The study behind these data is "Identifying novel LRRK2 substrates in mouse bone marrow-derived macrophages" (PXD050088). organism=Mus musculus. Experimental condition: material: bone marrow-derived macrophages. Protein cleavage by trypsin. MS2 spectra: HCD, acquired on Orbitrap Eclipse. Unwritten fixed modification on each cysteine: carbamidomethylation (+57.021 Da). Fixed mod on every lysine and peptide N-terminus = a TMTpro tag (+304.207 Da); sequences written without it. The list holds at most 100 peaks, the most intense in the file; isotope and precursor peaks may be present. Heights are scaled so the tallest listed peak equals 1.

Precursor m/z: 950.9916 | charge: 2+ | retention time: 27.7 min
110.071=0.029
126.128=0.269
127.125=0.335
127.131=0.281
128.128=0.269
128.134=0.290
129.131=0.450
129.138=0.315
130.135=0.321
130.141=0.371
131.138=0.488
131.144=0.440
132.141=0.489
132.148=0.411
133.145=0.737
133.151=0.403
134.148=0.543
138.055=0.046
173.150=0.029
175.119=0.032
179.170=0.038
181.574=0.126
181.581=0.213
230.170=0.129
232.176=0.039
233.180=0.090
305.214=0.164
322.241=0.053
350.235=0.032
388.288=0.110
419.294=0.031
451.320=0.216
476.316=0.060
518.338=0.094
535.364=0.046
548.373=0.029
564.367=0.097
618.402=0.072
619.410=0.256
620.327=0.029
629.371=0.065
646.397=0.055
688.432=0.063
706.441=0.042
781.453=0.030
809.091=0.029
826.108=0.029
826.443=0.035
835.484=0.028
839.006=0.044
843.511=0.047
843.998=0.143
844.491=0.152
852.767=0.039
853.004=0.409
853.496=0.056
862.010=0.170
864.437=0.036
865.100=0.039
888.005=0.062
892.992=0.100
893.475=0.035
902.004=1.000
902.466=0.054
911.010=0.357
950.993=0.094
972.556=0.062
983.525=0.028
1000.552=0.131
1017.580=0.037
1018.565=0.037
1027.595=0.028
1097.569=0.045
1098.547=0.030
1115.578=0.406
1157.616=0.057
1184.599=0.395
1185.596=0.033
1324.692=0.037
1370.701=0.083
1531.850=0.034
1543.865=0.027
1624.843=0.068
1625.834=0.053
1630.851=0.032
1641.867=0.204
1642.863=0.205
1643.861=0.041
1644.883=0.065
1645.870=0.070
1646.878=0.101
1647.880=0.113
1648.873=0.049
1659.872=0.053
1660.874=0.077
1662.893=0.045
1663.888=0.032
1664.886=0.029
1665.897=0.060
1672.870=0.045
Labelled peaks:
mz,ion
451.320,y1
619.410,y3
518.338,b2
646.397,b3
1000.552,b7
1115.578,b8
688.432,y4-H3PO4
1157.616,y9-H3PO4
629.371,b3-NH3
983.525,b7-NH3
1097.569,b8-H2O
1098.547,b8-NH3
1184.599,b9-H3PO4
618.402,a3
972.556,a7
902.004,prec-H3PO4++
950.993,prec++
305.214,whole tag
126.128,reporter
127.125,reporter
127.131,reporter
128.128,reporter
128.134,reporter
129.131,reporter
129.138,reporter
130.135,reporter
130.141,reporter
131.138,reporter
131.144,reporter
132.141,reporter
132.148,reporter
133.145,reporter
133.151,reporter
134.148,reporter
1185.596,b9-H3PO4 isotope
Plausible peptides:
- GRQPGAEDS[+79.9663]PAK (0.99)
Modified residues: phosphorylation on S9 | Elemental formula: C65[13C]14H132N19[15N]4O28P | Error: -0.8 ppm | Matched intensity: 67% | Bond coverage: 6 of 11 | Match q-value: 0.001 | Protein match: Sphingosine-1-phosphate phosphatase 1 (Sgpp1, Q9JI99) | Protein positions: 57-68 | Taxon: Mus musculus | Order not shown by the fragments: G1-R2, P4-E7, P10-A11